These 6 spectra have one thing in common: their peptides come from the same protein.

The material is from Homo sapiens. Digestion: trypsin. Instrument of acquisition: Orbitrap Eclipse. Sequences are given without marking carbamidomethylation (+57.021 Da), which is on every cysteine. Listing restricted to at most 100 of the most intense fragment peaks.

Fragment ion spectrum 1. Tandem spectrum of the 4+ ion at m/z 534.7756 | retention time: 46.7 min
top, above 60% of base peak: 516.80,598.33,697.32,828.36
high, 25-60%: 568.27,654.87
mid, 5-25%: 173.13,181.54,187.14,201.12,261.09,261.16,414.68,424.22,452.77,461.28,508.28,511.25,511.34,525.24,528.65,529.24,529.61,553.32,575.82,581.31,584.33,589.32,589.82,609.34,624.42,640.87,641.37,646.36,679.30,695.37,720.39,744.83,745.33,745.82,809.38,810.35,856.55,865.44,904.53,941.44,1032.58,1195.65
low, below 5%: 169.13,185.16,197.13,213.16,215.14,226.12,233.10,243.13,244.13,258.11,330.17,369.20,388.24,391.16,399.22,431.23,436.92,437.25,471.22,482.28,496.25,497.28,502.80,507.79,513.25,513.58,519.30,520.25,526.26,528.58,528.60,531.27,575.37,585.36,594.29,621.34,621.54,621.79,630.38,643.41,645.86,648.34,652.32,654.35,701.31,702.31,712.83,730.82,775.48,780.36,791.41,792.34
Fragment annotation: 261.16 = y2; 424.22 = y3; 511.25 = y4; 568.27 = y5; 697.32 = y6; 828.36 = y7; 414.68 = y7^2; 941.44 = y8; 471.22 = y8^2; 575.37 = b5; 775.48 = b7; 388.24 = b7^2; 904.53 = b8; 452.77 = b8^2; 1032.58 = b9; 516.80 = b9^2; 1195.65 = b10; 598.33 = b10^2; 399.22 = b10^3; 654.87 = b11^2; 436.92 = b11^3; 720.39 = b12^2; 244.13 = y2-NH3; 679.30 = y6-H2O; 810.35 = y7-H2O; 507.79 = b9-H2O^2; 508.28 = b9-NH3^2; 589.32 = b10-H2O^2; 589.82 = b10-NH3^2; 645.86 = b11-H2O^2; 646.36 = b11-NH3^2; 169.13 = int PV-CO; 173.13 = int SL-CO; 197.13 = int PV; 201.12 = int SL; 215.14 = int LE-CO; 233.10 = int ME-CO; 243.13 = int LE; 258.11 = int EQ; 261.09 = int ME; 330.17 = int SLE; 654.35 = int PVSLEQ; 437.25 = b11^3 isotope
First choice: IKHPVSLEQYLMEGSYNK
How sure: 0.99

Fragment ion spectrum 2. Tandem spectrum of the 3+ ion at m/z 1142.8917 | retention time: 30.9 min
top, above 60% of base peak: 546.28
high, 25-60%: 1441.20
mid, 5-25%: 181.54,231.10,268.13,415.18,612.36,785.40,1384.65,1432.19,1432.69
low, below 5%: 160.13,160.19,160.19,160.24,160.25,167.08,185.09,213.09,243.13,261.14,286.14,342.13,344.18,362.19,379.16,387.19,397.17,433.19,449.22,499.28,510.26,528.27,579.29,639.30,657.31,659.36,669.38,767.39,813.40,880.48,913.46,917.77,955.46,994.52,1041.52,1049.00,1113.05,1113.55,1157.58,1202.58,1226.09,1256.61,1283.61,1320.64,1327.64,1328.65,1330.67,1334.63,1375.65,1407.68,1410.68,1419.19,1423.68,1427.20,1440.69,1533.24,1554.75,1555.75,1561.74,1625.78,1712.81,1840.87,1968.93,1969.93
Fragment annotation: 261.14 = y2; 362.19 = y3; 449.22 = y4; 546.28 = y5; 659.36 = y6; 1202.58 = y11; 1330.67 = y12; 499.28 = b4; 612.36 = b5; 669.38 = b6; 880.48 = b8; 994.52 = b9; 1157.58 = b10; 579.29 = b10^2; 1320.64 = b11; 1407.68 = b12; 1554.75 = b13; 1625.78 = b14; 813.40 = b14^2; 1712.81 = b15; 1840.87 = b16; 1968.93 = b17; 1049.00 = b18^2; 1113.05 = b19^2; 1226.09 = b21^2; 1283.61 = b22^2; 1384.65 = b24^2; 1441.20 = b25^2; 1533.24 = b27^2; 243.13 = y2-H2O; 344.18 = y3-H2O; 528.27 = y5-H2O; 1375.65 = b24-H2O^2; 1432.19 = b25-H2O^2; 1432.69 = b25-NH3^2; 167.08 = int PS-H2O; 185.09 = int PS; 213.09 = int TE-H2O; 231.10 = int TE; 268.13 = int PST-H2O; 286.14 = int PST; 342.13 = int PED; 415.18 = int PSTE; 657.31 = int PEDTTI; 1113.55 = b19^2 isotope; 1555.75 = b13 isotope; 1969.93 = b17 isotope
First choice: RGWVLGPNNYYSFASQQQKPEDTTIPSTEL
How sure: 0.99

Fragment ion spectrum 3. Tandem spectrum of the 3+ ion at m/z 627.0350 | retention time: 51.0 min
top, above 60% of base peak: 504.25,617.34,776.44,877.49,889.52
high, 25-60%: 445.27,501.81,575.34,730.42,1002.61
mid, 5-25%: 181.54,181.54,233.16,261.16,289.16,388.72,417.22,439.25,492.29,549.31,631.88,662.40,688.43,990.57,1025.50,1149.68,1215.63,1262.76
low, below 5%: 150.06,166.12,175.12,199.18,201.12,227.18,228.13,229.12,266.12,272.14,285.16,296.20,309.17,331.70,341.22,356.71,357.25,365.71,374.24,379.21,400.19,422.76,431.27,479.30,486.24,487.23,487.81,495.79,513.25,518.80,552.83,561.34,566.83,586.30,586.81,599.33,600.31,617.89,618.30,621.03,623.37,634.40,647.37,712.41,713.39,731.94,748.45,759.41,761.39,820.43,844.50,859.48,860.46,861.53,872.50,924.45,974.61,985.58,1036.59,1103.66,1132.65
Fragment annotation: 175.12 = y1; 289.16 = y2; 417.22 = y3; 504.25 = y4; 617.34 = y5; 309.17 = y5^2; 730.42 = y6; 365.71 = y6^2; 877.49 = y7; 439.25 = y7^2; 990.57 = y8; 495.79 = y8^2; 1103.66 = y9; 266.12 = b2; 379.21 = b3; 492.29 = b4; 549.31 = b5; 662.40 = b6; 331.70 = b6^2; 776.44 = b7; 388.72 = b7^2; 889.52 = b8; 445.27 = b8^2; 1002.61 = b9; 501.81 = b9^2; 1149.68 = b10; 575.34 = b10^2; 1262.76 = b11; 631.88 = b11^2; 688.43 = b12^2; 731.94 = b13^2; 272.14 = y2-NH3; 400.19 = y3-NH3; 486.24 = y4-H2O; 487.23 = y4-NH3; 599.33 = y5-H2O; 600.31 = y5-NH3; 712.41 = y6-H2O; 713.39 = y6-NH3; 356.71 = y6-H2O^2; 859.48 = y7-H2O; 860.46 = y7-NH3; 759.41 = b7-NH3; 872.50 = b8-NH3; 985.58 = b9-NH3; 1132.65 = b10-NH3; 566.83 = b10-NH3^2; 623.37 = b11-NH3^2; 634.40 = a6; 748.45 = a7; 861.53 = a8; 974.61 = a9; 621.03 = precursor-H2O^3; 199.18 = int LL-CO; 201.12 = int LS; 227.18 = int LL; 228.13 = int LN; 233.16 = int LF-CO; 261.16 = int LF; 285.16 = int GLN; 341.22 = int LNL; 374.24 = int LLF
First choice: HQLLGLNLLFLLSQNR
How sure: 0.99

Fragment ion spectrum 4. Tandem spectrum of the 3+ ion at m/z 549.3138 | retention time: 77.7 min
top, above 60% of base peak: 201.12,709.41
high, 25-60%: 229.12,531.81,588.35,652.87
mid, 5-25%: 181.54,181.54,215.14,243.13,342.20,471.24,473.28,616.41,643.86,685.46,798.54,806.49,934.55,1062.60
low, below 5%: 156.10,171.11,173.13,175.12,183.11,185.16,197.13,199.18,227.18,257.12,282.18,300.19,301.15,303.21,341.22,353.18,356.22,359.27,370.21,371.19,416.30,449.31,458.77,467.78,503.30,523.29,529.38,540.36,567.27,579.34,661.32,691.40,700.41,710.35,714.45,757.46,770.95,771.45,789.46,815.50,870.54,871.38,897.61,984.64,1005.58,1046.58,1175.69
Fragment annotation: 303.21 = y2; 416.30 = y3; 529.38 = y4; 616.41 = y5; 806.49 = y6; 934.55 = y7; 467.78 = y7^2; 1005.58 = y8; 503.30 = y8^2; 1062.60 = y9; 531.81 = y9^2; 1175.69 = y10; 588.35 = y10^2; 652.87 = y11^2; 709.41 = y12^2; 473.28 = y12^3; 229.12 = b2; 342.20 = b3; 471.24 = b4; 789.46 = y6-NH3; 458.77 = y7-H2O^2; 523.29 = y9-NH3^2; 579.34 = y10-H2O^2; 643.86 = y11-H2O^2; 700.41 = y12-H2O^2; 201.12 = a2; 171.11 = int IG; 199.18 = int IL-CO; 215.14 = int LE-CO; 227.18 = int IL; 243.13 = int LE; 257.12 = int GAQ; 356.22 = int ILE; 370.21 = int IGAQ; 371.19 = int EIGA
First choice: DILEIGAQW(kyn)SILRK
How sure: 0.90

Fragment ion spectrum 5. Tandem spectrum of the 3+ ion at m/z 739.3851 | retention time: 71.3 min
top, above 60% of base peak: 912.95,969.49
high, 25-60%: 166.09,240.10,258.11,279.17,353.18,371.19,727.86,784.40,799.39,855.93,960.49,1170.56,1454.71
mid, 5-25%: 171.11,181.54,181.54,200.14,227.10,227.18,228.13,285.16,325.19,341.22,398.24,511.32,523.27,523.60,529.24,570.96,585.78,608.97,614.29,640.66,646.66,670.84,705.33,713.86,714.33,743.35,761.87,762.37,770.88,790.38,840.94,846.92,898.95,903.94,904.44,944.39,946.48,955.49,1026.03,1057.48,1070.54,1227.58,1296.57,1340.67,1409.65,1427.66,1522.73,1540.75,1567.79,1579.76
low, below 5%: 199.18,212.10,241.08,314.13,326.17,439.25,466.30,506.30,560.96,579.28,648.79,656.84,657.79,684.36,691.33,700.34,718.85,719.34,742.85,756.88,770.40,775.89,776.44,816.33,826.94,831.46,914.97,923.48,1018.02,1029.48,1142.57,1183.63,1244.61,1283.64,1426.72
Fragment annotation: 166.09 = y1; 279.17 = y2; 506.30 = y4; 923.48 = y16^2; 258.11 = b2; 371.19 = b3; 657.79 = b11^2; 1427.66 = b12; 714.33 = b12^2; 1540.75 = b13; 770.88 = b13^2; 799.39 = b14^2; 855.93 = b15^2; 912.95 = b16^2; 969.49 = b17^2; 1026.03 = b18^2; 914.97 = y16-NH3^2; 240.10 = b2-H2O; 241.08 = b2-NH3; 353.18 = b3-H2O; 579.28 = b5-H2O; 1296.57 = b11-H2O; 648.79 = b11-H2O^2; 1409.65 = b12-H2O; 705.33 = b12-H2O^2; 1522.73 = b13-H2O; 761.87 = b13-H2O^2; 1579.76 = b14-H2O; 790.38 = b14-H2O^2; 846.92 = b15-H2O^2; 903.94 = b16-H2O^2; 904.44 = b16-NH3^2; 960.49 = b17-H2O^2; 171.11 = int LG; 199.18 = int LL-CO; 200.14 = int LN-CO; 227.10 = int PE; 227.18 = int LL; 228.13 = int LN; 285.16 = int GLN; 314.13 = int PES; 341.22 = int LNL; 398.24 = int LGLN; 762.37 = b13-H2O^2 isotope
First choice: EQLPESAYMHQLLGLNLLF
How sure: 0.99

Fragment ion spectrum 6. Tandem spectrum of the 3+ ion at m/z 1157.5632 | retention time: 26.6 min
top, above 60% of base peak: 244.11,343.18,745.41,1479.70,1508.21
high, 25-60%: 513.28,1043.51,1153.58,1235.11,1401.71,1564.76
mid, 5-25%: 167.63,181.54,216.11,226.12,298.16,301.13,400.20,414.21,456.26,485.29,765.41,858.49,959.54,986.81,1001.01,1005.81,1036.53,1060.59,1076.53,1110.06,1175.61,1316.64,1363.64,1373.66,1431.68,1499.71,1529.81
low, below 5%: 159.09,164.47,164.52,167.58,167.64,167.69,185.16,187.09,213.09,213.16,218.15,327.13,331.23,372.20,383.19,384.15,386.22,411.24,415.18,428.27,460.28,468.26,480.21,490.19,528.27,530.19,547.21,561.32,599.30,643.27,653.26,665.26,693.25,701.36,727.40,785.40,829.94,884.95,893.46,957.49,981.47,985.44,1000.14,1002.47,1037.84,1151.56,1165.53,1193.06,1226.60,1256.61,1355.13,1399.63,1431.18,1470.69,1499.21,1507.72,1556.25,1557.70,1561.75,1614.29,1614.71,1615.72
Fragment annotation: 218.15 = y2; 331.23 = y3; 460.28 = y4; 561.32 = y5; 745.41 = y7; 858.49 = y8; 959.54 = y9; 1060.59 = y10; 1175.61 = y11; 1401.71 = y13; 701.36 = y13^2; 1529.81 = y14; 765.41 = y14^2; 893.46 = y16^2; 957.49 = y17^2; 1001.01 = y18^2; 1036.53 = y19^2; 1110.06 = y20^2; 1153.58 = y21^2; 1235.11 = y22^2; 1316.64 = y23^2; 1373.66 = y24^2; 1431.18 = y25^2; 1479.70 = y26^2; 1508.21 = y27^2; 1564.76 = y28^2; 1043.51 = y28^3; 1614.29 = y29^2; 1076.53 = y29^3; 244.11 = b2; 343.18 = b3; 456.26 = b4; 513.28 = b5; 1002.47 = b9; 1165.53 = b10; 1399.63 = b12; 1557.70 = b14; 1363.64 = b24^2; 727.40 = y7-H2O; 884.95 = y16-NH3^2; 1226.60 = y22-NH3^2; 1499.21 = y27-H2O^2; 1499.71 = y27-NH3^2; 1556.25 = y28-NH3^2; 985.44 = b9-NH3; 1355.13 = b24-NH3^2; 216.11 = a2; 428.27 = a4; 485.29 = a5; 1151.56 = precursor-H2O^3; 185.16 = int VL-CO; 213.09 = int PN(deam); 213.16 = int VL; 327.13 = int PN(deam)N; 383.19 = int LGPN(deam); 384.15 = int GPN(deam)N; 415.18 = int PSTE; 490.19 = int PN(deam)NY; 528.27 = int PSTEL; 599.30 = int PSTELA; 653.26 = int PN(deam)NYY; 159.09 = W immonium; 1431.68 = y25^2 isotope
First choice: GWVLGPN(deam)NYYSFASQQQKPEDTTIPSTELAK
How sure: 0.95

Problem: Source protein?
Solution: 26S proteasome non-ATPase regulatory subunit 8 (PSMD8, P48556).

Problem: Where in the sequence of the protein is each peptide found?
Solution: DILEIGAQWSILRK (146-159), EQLPESAYMHQLLGLNLLF (180-198), HQLLGLNLLFLLSQNR (189-204), IKHPVSLEQYLMEGSYNK (226-243), RGWVLGPNNYYSFASQQQKPEDTTIPSTEL (306-335), GWVLGPNNYYSFASQQQKPEDTTIPSTELAK (307-337).

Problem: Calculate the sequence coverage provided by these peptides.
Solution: 89 of 350 residues; coverage 25%.